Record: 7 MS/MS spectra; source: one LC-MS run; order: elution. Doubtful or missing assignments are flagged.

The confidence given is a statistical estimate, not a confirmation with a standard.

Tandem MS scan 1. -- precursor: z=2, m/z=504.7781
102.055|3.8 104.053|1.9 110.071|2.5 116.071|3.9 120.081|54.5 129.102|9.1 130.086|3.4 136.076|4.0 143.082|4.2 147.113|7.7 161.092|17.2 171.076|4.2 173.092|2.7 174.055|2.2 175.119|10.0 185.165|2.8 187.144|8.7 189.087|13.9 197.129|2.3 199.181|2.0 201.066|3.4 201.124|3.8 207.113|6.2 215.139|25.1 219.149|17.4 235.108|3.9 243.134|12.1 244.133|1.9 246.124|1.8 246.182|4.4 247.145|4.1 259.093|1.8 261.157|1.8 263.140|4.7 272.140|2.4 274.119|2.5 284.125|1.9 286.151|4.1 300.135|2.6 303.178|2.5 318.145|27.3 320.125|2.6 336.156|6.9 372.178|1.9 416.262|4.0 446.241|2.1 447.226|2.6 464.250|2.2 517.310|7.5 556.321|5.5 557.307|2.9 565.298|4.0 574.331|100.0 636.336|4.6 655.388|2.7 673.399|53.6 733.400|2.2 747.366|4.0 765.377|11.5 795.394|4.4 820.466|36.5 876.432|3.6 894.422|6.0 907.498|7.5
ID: TSFVGTLQR
Reliability: 0.99
Mods: none | Explained intensity: 74% | Precursor neutral mass: 1007.542 Da | Order not shown by the fragments: none
Matched peaks:
574.331: y5
120.081: imm F
673.399: y6
820.466: y7
318.145: b3-H2O
215.139: TL internal
219.149: FV-CO internal
161.092: a2
189.087: b2
175.119: y1
187.144: TL-CO internal
517.310: y4
907.498: y8
336.156: b3
207.113: SF-CO internal
556.321: y5-H2O
171.076: b2-H2O
247.145: FV internal
286.151: y2-NH3
416.262: y3
235.108: SF internal
557.307: y5-NH3
655.388: y6-H2O
303.178: y2
197.129: TL-H2O internal

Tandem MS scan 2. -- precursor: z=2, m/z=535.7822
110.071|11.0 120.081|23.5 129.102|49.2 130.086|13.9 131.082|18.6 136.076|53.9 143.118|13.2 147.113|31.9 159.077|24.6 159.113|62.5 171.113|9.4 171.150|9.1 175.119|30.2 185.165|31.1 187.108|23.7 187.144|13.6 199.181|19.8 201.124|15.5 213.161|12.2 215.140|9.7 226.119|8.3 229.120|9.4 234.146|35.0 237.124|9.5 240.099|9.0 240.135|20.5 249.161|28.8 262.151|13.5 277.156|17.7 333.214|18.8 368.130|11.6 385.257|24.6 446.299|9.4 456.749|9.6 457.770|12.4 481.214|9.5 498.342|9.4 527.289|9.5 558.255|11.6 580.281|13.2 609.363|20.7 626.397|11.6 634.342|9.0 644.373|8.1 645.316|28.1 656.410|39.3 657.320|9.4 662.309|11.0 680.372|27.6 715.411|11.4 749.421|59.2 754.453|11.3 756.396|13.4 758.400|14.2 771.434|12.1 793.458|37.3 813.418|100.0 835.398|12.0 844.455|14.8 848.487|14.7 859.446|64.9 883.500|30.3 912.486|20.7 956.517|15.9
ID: ASVGM(ox)YLVSK
Reliability: 0.99
Mods: oxidation on M5 | Explained intensity: 39% | Precursor neutral mass: 1069.550 Da | Order not shown by the fragments: A1-S2
Matched peaks:
813.418: y7
749.421: y7-CH4SO
136.076: imm Y
129.102: y1-H2O
234.146: y2
147.113: y1
159.077: b2
609.363: y5
912.486: y8
240.135: b3-H2O
333.214: y3
131.082: a2
848.487: y8-CH4SO
130.086: y1-NH3
756.396: y6
368.130: GM(ox)Y internal
456.749: y8++
481.214: GM(ox)YL internal
446.299: y4

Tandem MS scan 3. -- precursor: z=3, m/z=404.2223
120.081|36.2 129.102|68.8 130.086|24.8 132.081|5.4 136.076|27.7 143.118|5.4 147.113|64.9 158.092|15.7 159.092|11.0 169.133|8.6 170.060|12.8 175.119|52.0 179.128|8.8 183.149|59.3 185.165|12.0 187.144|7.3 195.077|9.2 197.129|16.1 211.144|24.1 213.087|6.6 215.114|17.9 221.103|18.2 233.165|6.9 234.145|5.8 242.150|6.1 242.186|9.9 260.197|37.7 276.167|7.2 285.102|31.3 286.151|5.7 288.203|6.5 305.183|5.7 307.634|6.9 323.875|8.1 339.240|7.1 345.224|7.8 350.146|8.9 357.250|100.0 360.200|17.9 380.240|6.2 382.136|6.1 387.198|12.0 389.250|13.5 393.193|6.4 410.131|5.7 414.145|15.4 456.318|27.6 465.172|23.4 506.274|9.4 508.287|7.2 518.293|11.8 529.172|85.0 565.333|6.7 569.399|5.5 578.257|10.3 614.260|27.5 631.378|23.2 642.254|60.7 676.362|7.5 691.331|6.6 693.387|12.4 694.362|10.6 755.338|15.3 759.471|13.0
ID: M(ox)HEDILVPLK
Reliability: 0.98
Mods: oxidation on M1 | Explained intensity: 54% | Precursor neutral mass: 1209.645 Da | Order not shown by the fragments: M1-H2
Matched peaks:
357.250: y3
529.172: b4
129.102: y1-H2O
147.113: y1
642.254: b5
260.197: y2
285.102: b2
456.318: y4
614.260: a5
130.086: y1-NH3
465.172: b4-CH4SO
221.103: b2-CH4SO
414.145: b3
755.338: b6
578.257: b5-CH4SO
242.186: y2-H2O
350.146: b3-CH4SO
179.128: y3++
339.240: y3-H2O
382.136: HED internal
569.399: y5

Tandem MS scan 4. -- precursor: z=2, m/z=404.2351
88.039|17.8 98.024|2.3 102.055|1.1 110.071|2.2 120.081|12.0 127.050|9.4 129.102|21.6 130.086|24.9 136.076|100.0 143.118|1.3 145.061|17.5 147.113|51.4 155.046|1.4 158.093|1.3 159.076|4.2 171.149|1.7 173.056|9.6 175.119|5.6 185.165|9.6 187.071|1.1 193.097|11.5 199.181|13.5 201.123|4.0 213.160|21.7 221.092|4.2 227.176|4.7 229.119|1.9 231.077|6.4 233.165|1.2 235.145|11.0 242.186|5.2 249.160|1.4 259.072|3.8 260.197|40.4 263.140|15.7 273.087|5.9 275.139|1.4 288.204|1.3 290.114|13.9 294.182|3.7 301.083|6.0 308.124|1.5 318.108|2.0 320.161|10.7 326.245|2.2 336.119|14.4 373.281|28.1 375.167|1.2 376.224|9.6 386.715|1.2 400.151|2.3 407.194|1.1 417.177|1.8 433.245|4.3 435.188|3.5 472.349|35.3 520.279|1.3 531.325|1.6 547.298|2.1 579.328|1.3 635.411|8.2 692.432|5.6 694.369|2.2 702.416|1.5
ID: GDYVLLK
Reliability: 0.35
Not ruled out: GDYVILK (0.35)
Precursor neutral mass: 806.456 Da
Matched peaks, taking the likeliest candidate:
136.076: imm Y
147.113: y1
260.197: y2
472.349: y4
373.281: y3
130.086: y1-NH3
213.160: VL internal
129.102: y1-H2O
88.039: imm D
145.061: a2
263.140: YV internal
336.119: b3
199.181: LL-CO internal
235.145: YV-CO internal
173.056: b2
376.224: YVL internal
185.165: VL-CO internal
635.411: y5
242.186: y2-H2O
227.176: LL internal
435.188: b4
326.245: VLL internal
318.108: b3-H2O
417.177: b4-H2O
308.124: a3
155.046: b2-H2O
407.194: a4

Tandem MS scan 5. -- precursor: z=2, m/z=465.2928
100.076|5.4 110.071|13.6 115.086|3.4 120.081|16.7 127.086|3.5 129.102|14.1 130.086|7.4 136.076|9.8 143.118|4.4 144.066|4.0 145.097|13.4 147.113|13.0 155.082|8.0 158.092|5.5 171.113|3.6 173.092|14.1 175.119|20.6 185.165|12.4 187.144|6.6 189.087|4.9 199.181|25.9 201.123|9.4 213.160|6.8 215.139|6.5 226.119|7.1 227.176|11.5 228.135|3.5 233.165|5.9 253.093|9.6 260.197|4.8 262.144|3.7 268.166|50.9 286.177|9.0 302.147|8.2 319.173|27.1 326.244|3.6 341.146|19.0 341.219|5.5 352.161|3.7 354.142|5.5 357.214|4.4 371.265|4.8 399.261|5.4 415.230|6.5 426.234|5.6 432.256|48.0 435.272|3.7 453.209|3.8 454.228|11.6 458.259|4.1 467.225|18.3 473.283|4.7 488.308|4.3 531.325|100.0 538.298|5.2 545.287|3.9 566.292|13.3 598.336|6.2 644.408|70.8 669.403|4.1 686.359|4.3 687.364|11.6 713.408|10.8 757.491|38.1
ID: ATLIVLGSR
Reliability: 0.50
Not ruled out: ATILVLGSR (0.50)
Precursor neutral mass: 928.571 Da
Matched peaks, taking the likeliest candidate:
531.325: y5
644.408: y6
268.166: b3-H2O
432.256: y4
757.491: y7
319.173: y3
199.181: LI-CO internal
175.119: y1
173.092: b2
145.097: a2
185.165: IV-CO internal
227.176: LI internal
286.177: b3
302.147: y3-NH3
155.082: b2-H2O
213.160: IV internal
187.144: TL-CO internal
415.230: y4-NH3
215.139: TL internal
158.092: y1-NH3
399.261: b4
371.265: a4
143.118: LG-CO internal
357.214: VLGS internal
326.244: LIV internal
171.113: LG internal

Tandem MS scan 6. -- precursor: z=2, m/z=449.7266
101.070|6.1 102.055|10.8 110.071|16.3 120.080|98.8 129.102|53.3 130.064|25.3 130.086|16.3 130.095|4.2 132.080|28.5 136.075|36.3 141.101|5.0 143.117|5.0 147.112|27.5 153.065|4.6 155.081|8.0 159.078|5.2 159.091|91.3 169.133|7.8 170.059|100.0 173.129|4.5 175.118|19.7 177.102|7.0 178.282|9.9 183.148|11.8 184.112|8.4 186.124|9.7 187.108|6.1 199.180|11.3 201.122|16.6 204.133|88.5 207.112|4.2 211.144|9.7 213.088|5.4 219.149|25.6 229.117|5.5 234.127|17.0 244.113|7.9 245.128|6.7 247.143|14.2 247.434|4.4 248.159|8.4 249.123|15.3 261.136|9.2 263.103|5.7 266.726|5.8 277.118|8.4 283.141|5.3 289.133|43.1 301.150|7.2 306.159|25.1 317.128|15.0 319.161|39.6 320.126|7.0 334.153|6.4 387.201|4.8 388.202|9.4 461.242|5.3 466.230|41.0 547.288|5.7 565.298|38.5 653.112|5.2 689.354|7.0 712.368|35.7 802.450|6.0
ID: WFVFDGK
Reliability: 0.98
Mods: none | Explained intensity: 53% | Precursor neutral mass: 897.439 Da | Order not shown by the fragments: none
Matched peaks:
120.080: imm F
159.091: imm W
204.133: y2
129.102: y1-H2O
466.230: y4
319.161: y3
565.298: y5
712.368: y6
147.112: y1
219.149: FV-CO internal
306.159: a2
130.086: y1-NH3
247.143: FV internal
186.124: y2-H2O
301.150: y3-H2O
320.126: FDG internal
334.153: b2
187.108: y2-NH3
547.288: y5-H2O
263.103: FD internal

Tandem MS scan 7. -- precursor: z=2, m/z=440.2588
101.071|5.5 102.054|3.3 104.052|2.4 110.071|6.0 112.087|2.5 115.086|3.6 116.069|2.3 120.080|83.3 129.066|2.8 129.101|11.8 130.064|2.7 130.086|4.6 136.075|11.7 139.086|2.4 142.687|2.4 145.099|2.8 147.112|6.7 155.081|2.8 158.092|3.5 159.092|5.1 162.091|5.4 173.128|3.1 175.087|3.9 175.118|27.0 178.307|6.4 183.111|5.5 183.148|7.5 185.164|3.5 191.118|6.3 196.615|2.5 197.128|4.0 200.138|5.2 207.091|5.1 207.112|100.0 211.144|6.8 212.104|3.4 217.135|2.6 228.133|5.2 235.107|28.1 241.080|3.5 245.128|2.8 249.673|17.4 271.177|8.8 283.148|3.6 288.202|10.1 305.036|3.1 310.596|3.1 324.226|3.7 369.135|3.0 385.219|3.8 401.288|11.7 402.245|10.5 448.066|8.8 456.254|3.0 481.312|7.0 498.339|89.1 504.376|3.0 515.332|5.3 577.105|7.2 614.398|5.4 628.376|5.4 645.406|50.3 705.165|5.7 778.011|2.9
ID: SFFPLLR
Reliability: 0.80
Precursor neutral mass: 878.503 Da
Matched peaks:
207.112: a2
498.339: y4
120.080: imm F
645.406: y5
235.107: b2
175.118: y1
249.673: y4++
401.288: y3
288.202: y2
271.177: y2-NH3
183.148: PL-CO internal
481.312: y4-NH3
211.144: PL internal
628.376: y5-NH3
324.226: PLL internal
158.092: y1-NH3
245.128: FP internal
217.135: FP-CO internal
112.087: imm R-NH3

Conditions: Digestion protease: trypsin. MS instrument: Orbitrap Fusion Lumos.